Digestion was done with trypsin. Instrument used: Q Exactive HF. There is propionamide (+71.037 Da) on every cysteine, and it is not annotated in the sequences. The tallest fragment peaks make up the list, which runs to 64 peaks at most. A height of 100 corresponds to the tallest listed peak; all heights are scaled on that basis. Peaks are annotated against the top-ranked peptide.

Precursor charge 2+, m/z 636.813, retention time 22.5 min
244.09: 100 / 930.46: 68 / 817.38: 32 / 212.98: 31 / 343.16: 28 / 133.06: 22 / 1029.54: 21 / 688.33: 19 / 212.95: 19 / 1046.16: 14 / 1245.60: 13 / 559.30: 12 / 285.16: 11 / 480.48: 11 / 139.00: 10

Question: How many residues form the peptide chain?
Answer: Residue count: 10.

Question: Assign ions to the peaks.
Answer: b2 at 244.09, b3 at 343.16, y4 at 559.30, y5 at 688.33, y6 at 817.38, y7 at 930.46, y8 at 1029.54

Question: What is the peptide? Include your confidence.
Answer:
#1 DQVLEEQQQR [99%]

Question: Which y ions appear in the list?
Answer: y4, y5, y6, y7 and y8.

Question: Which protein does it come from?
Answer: Large ribosomal subunit protein uL23m (MRPL23, A0AAA9TWF5), residues 336 to 345.

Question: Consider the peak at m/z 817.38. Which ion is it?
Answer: m/z 817.38 = y6; the last 6 residues (EEQQQR), charge 1+.